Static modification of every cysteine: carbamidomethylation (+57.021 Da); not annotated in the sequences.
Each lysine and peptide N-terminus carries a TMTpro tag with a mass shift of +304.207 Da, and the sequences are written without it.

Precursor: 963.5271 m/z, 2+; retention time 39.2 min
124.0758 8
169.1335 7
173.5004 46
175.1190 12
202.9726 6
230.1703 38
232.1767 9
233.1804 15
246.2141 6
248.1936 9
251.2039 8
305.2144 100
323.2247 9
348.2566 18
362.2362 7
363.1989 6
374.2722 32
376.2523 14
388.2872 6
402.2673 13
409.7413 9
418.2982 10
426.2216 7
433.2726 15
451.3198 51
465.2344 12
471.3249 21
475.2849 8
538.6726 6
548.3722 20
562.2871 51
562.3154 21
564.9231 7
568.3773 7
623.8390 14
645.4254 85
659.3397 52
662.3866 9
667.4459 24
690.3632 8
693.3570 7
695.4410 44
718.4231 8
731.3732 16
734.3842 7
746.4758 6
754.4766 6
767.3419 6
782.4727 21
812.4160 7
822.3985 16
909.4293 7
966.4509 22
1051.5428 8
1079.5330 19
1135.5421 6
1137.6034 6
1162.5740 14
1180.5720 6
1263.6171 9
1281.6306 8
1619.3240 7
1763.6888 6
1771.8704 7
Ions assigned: y1 +K 451.32, y2 +P 548.37, y3 +P 645.43, y4 +T 746.48, b1 +Q 433.27, b2 +E 562.32, b3 +M 693.36, b4 +E 822.40, b5 +S 909.43, b6 +G 966.45, b7 +I 1079.53, b9 +TT 1281.63, b8-H2O 1162.57, b9-H2O 1263.62, a7 1051.54, tag ion 305.21
Suggested sequence: QEMESGITTPPK
Posterior probability: 99%
Mods: only the fixed ones
Formula: C71[13C]14H142N16[15N]4O27S
Protein: Neurofibromin (Nf1, P97526)
Neutral mass: 1925.040 Da
Residues whose order the peaks leave open: none

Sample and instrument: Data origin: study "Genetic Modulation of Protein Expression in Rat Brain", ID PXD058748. Derived from Rattus norvegicus. Enzyme: trypsin. Data were collected with HCD fragmentation on Orbitrap Fusion.